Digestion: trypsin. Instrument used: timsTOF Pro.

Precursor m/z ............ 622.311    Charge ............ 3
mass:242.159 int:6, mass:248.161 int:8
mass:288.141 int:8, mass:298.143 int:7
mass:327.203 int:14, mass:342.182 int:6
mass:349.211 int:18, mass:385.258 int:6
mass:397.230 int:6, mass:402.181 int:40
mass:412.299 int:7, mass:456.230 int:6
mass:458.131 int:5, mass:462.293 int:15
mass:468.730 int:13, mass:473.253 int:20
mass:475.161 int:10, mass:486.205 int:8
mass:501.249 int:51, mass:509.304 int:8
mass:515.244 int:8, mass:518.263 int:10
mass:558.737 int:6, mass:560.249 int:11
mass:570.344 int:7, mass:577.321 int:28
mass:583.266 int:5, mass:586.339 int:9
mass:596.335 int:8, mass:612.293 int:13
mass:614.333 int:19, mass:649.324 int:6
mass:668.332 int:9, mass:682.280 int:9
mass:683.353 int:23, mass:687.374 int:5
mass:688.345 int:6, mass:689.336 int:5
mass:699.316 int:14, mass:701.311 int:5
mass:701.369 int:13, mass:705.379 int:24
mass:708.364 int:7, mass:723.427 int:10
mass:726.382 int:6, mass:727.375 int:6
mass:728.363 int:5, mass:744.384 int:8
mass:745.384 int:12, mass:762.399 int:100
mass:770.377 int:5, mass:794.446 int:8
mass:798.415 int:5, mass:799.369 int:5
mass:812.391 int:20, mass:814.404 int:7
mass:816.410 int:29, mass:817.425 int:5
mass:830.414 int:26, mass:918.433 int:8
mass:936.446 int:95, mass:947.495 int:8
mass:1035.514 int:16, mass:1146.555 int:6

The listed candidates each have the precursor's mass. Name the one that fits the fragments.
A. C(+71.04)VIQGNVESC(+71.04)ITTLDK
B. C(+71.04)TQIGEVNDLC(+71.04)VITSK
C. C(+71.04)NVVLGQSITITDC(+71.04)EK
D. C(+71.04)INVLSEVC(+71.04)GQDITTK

It's D: C(+71.04)INVLSEVC(+71.04)GQDITTK. How many b and y ions does each candidate match? 1 for A, 0 for B, 0 for C and 16 for D.

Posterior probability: 0.99
Ion assignments:
248.161,y2
288.141,b2
327.203,int(INV)
349.211,y3
402.181,b3
462.293,y4
468.730,y8²⁺
473.253,a4
475.161,int(C(+71.04)GQD)
501.249,b4
518.263,y9²⁺
577.321,y5
586.339,a5
614.333,b5
683.353,b6-H2O
687.374,y6-H2O
688.345,y6-NH3
701.369,b6
705.379,y6
744.384,y7-H2O
745.384,y7-NH3
762.399,y7
812.391,b7-H2O
830.414,b7
918.433,y8-H2O
936.446,y8
1035.514,y9
1146.555,y10-H2O